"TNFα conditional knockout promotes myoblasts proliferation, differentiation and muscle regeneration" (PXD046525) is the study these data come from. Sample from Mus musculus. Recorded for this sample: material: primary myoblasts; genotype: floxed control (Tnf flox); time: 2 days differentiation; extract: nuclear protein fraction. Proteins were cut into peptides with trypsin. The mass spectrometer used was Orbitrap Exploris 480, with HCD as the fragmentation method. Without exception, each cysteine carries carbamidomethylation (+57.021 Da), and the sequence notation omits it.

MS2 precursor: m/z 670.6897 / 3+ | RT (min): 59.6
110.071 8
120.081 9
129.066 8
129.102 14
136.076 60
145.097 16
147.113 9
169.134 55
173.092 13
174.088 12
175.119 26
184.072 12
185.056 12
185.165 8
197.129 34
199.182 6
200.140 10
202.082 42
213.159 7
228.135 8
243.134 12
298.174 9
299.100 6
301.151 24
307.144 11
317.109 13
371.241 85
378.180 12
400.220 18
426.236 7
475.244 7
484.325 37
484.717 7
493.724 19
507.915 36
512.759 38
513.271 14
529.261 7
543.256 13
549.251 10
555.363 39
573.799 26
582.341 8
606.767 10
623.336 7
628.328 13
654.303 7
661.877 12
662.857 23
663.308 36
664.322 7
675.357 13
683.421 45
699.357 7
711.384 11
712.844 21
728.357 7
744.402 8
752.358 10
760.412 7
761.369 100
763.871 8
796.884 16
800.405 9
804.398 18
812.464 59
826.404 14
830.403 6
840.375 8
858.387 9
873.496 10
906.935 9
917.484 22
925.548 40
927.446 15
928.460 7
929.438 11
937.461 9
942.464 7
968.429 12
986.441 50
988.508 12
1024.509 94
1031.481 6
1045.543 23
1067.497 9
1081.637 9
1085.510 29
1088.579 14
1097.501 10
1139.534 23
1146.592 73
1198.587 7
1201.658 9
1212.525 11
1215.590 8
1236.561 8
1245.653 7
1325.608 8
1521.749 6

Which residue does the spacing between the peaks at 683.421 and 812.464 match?
Observed 129.043, residue mass 129.043, matched to glutamate (E).

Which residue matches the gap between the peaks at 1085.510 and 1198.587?
The match is leucine or isoleucine (L/I): gap 113.077, residue mass 113.084.

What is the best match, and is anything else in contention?
EEAKEEAAAGVLEQAIPVR (near certain, 99%)

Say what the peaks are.
175.119 y1, 228.135 internal-AGV, 371.241 y3, 484.325 y4, 484.717 b10-H2O^2+, 493.724 b10^2+, 543.256 b11^2+, 555.363 y5, 664.322 b13^2+, 683.421 y6, 728.357 b14^2+, 763.871 b15^2+, 812.464 y7, 840.375 b8-H2O, 858.387 b8, 925.548 y8, 968.429 b10-H2O, 986.441 b10, 1067.497 b11-H2O, 1081.637 y10, 1085.510 b11, 1198.587 b12

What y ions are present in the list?
y1, y3, y4, y5, y6, y7, y8 and y10.

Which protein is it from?
Exosome complex component 10 (Exosc10, P56960), residues 752 to 770.

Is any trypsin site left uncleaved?
After K4; 1 in total.

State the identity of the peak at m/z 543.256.
Identity of m/z 543.256: b11^2+ - the first 11 residues (EEAKEEAAAGV), charge 2+.